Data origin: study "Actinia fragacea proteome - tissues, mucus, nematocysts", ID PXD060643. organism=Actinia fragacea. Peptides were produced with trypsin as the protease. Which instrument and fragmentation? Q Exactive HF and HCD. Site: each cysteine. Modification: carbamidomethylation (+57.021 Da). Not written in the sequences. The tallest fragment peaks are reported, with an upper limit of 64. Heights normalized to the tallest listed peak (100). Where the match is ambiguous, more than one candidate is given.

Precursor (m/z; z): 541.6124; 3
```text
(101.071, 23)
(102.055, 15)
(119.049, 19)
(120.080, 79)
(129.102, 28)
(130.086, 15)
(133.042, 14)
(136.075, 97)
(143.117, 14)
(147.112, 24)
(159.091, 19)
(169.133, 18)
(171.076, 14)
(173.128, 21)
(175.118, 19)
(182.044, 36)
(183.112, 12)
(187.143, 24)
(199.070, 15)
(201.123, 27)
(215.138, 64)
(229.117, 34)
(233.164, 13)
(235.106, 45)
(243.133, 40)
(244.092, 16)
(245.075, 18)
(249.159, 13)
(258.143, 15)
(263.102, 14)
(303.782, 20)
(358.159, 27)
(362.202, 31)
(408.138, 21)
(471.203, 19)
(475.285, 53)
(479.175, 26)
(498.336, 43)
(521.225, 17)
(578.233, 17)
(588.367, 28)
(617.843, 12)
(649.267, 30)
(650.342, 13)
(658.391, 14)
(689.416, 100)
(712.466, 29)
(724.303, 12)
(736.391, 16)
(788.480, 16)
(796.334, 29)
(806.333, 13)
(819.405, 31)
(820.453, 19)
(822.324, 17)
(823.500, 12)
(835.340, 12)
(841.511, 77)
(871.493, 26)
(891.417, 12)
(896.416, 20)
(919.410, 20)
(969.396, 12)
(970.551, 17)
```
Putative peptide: IDEYADQVTLLNTK (prob. 0.99)
Modifications: none
Elemental formula: C71H115N17O26
Theoretical neutral mass: 1621.8199 Da
Explained intensity: 36%
Bond coverage: 9 of 13
Measured neutral mass: 1621.815 Da
Peaks accounted for:
imm Q	101.071
imm E	102.055
y1-18	129.102
y1-17	130.086
imm Y	136.075
y1	147.112
a2	201.123
b2	229.117
b3	358.159
y3	362.202
internal DEY	408.138
y4	475.285
internal DEYA	479.175
b4	521.225
y5	588.367
y6	689.416
y7	788.480
b7	835.340